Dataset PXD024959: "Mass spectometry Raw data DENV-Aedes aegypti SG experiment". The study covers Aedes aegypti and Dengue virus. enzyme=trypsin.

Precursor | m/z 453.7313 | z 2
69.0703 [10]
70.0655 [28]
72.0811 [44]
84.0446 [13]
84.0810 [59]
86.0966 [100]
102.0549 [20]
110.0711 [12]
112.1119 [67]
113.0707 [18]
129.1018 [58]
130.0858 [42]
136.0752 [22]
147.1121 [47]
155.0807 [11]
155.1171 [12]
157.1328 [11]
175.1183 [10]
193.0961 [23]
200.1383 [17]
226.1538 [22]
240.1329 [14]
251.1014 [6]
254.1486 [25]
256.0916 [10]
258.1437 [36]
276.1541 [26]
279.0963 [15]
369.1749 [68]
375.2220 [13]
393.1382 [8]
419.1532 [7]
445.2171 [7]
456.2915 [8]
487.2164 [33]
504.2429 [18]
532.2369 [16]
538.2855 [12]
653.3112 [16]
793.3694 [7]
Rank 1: (+26)-INDYVEK
Match confidence: probable
Could also be: -
Monoisotopic mass: 905.4494 Da; Matched intensity: 77%; Backbone bonds with an ion: 5 of 6; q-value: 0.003; Protein match: Alpha-1-antiproteinase (SERPINA1, P34955); Taxon: Bos taurus; Measured neutral mass: 905.448 Da; Order not fixed by the main ion series: I1-N2
Peak annotations: 86.0966 -> imm(L/I) | 369.1749 -> b3 | 112.1119 -> a1 | 84.0810 -> imm(K-NH3) | 129.1018 -> y1-H2O | 147.1121 -> y1 | 72.0811 -> imm(V) | 130.0858 -> y1-NH3 | 258.1437 -> y2-H2O | 276.1541 -> y2 | 254.1486 -> b2 | 136.0752 -> imm(Y) | 226.1538 -> a2 | 102.0549 -> imm(E) | 504.2429 -> a4 | 532.2369 -> b4 | 653.3112 -> y5 | 279.0963 -> int DY | 375.2220 -> y3 | 84.0446 -> imm(E-H2O) | 538.2855 -> y4 | 393.1382 -> int NDY | 445.2171 -> precursor-NH3^2+ | 251.1014 -> int DY-CO